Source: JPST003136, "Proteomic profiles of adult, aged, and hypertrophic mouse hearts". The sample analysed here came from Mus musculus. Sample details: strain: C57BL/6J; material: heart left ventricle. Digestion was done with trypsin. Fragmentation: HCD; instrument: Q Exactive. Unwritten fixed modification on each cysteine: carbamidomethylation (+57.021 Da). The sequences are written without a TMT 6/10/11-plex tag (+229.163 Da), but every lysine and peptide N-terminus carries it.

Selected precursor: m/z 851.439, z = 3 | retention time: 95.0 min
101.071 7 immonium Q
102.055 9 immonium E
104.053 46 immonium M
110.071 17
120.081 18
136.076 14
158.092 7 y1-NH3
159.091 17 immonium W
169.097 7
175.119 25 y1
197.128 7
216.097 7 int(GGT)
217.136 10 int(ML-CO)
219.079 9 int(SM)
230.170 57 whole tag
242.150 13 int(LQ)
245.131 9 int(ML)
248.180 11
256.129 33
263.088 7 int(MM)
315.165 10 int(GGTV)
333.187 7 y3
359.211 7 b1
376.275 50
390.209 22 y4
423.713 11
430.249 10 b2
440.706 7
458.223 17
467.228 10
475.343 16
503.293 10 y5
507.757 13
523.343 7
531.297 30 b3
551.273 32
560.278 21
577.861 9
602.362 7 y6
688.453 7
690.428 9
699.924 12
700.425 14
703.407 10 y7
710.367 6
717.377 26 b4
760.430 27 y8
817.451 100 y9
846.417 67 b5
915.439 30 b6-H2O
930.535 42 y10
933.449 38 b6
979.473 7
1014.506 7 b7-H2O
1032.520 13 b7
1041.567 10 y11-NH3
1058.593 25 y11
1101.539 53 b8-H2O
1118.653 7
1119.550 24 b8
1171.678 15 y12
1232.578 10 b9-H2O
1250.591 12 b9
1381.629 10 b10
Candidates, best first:
#1 EATWESVSMMLQLGGTVIGSAR (secure, 99%)
Modified residues: only the fixed ones; Theoretical neutral mass: 2551.2977 Da; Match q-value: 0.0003; Protein's organism: Mus musculus; Neutral mass: 2551.295 Da